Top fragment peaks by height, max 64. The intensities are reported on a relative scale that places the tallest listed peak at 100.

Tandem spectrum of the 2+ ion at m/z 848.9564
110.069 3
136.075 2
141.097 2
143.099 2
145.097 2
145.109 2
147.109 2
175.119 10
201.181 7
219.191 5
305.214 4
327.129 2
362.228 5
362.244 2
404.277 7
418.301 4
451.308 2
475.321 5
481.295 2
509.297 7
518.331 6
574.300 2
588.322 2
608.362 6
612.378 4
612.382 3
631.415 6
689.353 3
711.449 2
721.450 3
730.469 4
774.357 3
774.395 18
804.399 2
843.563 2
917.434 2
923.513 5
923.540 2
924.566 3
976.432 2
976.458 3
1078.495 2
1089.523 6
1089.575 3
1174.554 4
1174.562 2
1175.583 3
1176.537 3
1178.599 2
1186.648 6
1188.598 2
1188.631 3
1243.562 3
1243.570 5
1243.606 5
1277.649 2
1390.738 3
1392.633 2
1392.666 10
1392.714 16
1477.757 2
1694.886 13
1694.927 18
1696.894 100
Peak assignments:
| m/z | ion |
|---|---|
| 175.119 | y1 |
| 774.395 | y6 |
| 976.458 | y8 |
| 1089.523 | y9 |
| 1188.598 | y10 |
| 362.228 | b1 |
| 509.297 | b2 |
| 608.362 | b3 |
| 721.450 | b4 |
| 923.513 | b6 |
| 1277.649 | b9-NH3 |
| 1390.738 | b10-NH3 |
| 1696.894 | p |
Peptide call: [iTRAQ8plex]-GFVISDWQGIDR
Estimated probability: 99%
Other possibilities: none
Molecular formula: C70[13C]7H117N20[15N]O22
Error: +5.6 ppm
Share of listed intensity explained: 45%
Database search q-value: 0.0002
Measured neutral mass: 1695.898 Da

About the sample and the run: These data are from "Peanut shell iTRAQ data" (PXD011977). Sample: Arachis hypogaea. Sample conditions: run type: fraction series; material: shell; extract: high-pH reversed-phase peptide fraction; itraq channels: mixed treatment conditions. The digesting enzyme was trypsin. The instrument used was TripleTOF 5600.